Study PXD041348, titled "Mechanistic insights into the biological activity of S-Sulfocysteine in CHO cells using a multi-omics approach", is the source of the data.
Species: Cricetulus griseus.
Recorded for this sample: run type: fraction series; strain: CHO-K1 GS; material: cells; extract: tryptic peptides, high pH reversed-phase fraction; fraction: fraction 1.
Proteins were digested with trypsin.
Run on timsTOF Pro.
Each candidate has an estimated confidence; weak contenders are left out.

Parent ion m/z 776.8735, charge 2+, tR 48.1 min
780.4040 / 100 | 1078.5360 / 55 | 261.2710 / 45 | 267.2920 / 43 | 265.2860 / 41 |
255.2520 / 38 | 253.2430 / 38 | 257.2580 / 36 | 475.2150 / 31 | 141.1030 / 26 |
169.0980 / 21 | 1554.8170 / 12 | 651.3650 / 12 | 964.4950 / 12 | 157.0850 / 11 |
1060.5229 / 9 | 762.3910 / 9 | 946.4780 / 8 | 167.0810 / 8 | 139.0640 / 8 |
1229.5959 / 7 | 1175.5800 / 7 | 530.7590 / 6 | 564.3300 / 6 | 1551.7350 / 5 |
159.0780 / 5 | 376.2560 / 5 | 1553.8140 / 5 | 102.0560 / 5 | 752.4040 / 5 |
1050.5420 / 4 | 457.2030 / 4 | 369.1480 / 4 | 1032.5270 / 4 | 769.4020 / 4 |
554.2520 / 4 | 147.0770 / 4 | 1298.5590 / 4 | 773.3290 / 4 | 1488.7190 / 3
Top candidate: [+304.2071]-ATSSEPSNPASSN
Confidence: 99%
Theoretical neutral mass: 1551.7337 Da
Error: -0.8 ppm
Explained intensity: 50%
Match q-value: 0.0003
Source protein: UBX domain-containing protein 4 (Ubxn4, G3GZQ8)
Protein positions: 444-456
Taxon: Cricetulus griseus
Stretches of unproven order: T2-S3, P6-S7, A10-N13
Peaks accounted for:
102.0560	E immonium
141.1030	int PA-CO
159.0780	int AS
169.0980	int PA
376.2560	b1
457.2030	y5-H2O
475.2150	y5
564.3300	b3
651.3650	b4
762.3910	b5-H2O
773.3290	y8
780.4040	b5
946.4780	b7-H2O
964.4950	b7
1050.5420	a8
1060.5229	b8-H2O
1078.5360	b8
1175.5800	b9
1229.5959	b10-NH3